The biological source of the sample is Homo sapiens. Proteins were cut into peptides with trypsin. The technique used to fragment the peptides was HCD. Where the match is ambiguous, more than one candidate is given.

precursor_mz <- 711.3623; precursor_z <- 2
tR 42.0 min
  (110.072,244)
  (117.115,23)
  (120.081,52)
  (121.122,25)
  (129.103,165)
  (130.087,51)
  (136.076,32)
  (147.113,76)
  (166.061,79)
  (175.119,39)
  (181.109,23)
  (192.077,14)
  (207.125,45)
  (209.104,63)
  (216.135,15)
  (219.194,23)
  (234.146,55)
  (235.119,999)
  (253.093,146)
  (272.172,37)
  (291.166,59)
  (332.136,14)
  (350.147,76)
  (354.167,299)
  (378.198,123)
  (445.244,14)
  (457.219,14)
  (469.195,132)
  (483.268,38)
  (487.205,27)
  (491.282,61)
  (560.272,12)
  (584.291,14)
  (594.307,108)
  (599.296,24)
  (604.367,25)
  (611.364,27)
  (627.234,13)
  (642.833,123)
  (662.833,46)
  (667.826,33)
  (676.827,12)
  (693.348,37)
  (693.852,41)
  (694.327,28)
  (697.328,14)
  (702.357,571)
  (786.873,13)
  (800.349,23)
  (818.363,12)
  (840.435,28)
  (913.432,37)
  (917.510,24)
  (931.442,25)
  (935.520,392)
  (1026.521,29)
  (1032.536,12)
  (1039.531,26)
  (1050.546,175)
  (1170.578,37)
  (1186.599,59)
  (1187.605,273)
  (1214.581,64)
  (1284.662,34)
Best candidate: HPHDPSFLLSGSK
How sure: almost certain
Modified residues: none | Elemental formula: C64H96N18O19 | Theoretical neutral mass: 1420.7099 Da | Error: +0.1 ppm | Explained intensity: 83% | Source protein: GATOR2 complex protein WDR24 (WDR24, Q96S15) | Location: 307-319 | Measured neutral mass: 1420.710 Da | Residues the ladder does not order: P5-F7
Peak annotations: 147.113 -> y1; 234.146 -> y2; 291.166 -> y3; 378.198 -> y4; 491.282 -> y5; 604.367 -> y6; 935.520 -> y9; 1050.546 -> y10; 1187.605 -> y11; 594.307 -> y11(2+); 1284.662 -> y12; 642.833 -> y12(2+); 235.119 -> b2; 487.205 -> b4; 818.363 -> b7; 931.442 -> b8; 129.103 -> y1-18; 130.087 -> y1-17; 216.135 -> y2-18; 917.510 -> y9-18; 1032.536 -> y10-18; 354.167 -> b3-18; 469.195 -> b4-18; 800.349 -> b7-18; 913.432 -> b8-18; 457.219 -> b8-18(2+); 1026.521 -> b9-18; 1170.578 -> b11-18; 207.125 -> a2; 702.357 -> p-18(2+); 253.093 -> int(HD); 350.147 -> int(PHD); 445.244 -> int(PSFL); 110.072 -> imm. H; 120.081 -> imm. F